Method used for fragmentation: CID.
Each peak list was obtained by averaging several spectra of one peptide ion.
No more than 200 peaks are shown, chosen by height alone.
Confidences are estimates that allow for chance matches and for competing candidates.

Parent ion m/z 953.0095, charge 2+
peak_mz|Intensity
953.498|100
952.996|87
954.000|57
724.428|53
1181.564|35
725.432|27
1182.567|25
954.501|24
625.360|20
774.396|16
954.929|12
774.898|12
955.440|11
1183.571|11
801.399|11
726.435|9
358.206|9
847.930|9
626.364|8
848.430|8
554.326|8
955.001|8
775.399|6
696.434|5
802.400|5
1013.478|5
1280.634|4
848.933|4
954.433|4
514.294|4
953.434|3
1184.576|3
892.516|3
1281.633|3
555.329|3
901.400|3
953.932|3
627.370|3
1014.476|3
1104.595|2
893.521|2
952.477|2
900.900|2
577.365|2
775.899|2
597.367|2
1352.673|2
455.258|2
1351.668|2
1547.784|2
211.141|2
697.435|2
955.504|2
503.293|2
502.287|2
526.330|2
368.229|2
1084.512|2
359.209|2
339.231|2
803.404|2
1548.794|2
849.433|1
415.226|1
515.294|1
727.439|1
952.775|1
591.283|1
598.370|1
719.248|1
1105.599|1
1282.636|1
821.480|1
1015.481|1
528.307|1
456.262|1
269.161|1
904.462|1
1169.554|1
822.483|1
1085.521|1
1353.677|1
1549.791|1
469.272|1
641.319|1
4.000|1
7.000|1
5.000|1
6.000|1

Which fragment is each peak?
y4: 502.287
y7: 801.399
y9: 1013.478
y10: 1084.512
y11: 1181.564
y11++: 591.283
y12: 1280.634
y13: 1351.668
y15: 1547.784
y15++: 774.396
y16++: 847.930
y17++: 904.462
b2: 211.141
b3: 358.206
b4: 455.258
b5: 554.326
b6: 625.360
b7: 724.428
b8: 821.480
b9: 892.516
b11: 1104.595
a5: 526.330
a6: 597.367
a7: 696.434
parent++: 952.996
int. FPVA: 415.226
b3 isotope: 359.209
b4 isotope: 456.262
b5 isotope: 555.329
a6 isotope: 598.370
b6 isotope: 626.364
b6 2nd isotope: 627.370
a7 isotope: 697.435
b7 isotope: 725.432
b7 2nd isotope: 726.435
b7 3rd isotope: 727.439
y15++ isotope: 774.898
y15++ 2nd isotope: 775.399
y15++ 3rd isotope: 775.899
y7 isotope: 802.400
y7 2nd isotope: 803.404
b8 isotope: 822.483
y16++ isotope: 848.430
y16++ 2nd isotope: 848.933
y16++ 3rd isotope: 849.433
b9 isotope: 893.521
parent++ isotope: 953.498
parent++ 2nd isotope: 954.000
parent++ 3rd isotope: 954.501
y9 isotope: 1014.476
y9 2nd isotope: 1015.481
y10 isotope: 1085.521
b11 isotope: 1105.599
y11 isotope: 1182.567
y11 2nd isotope: 1183.571
y11 3rd isotope: 1184.576
y12 isotope: 1281.633
y12 2nd isotope: 1282.636
y13 isotope: 1352.673
y13 2nd isotope: 1353.677
y15 isotope: 1548.794
y15 2nd isotope: 1549.791

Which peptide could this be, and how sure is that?
  PLFPVAVPAPDPSDEVVR | 0.99

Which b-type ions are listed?
b2, b3, b4, b5, b6, b7, b8, b9 and b11.

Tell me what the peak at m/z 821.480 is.
Peak at m/z 821.480, assigned b8: the first 8 residues (PLFPVAVP), charge 1+.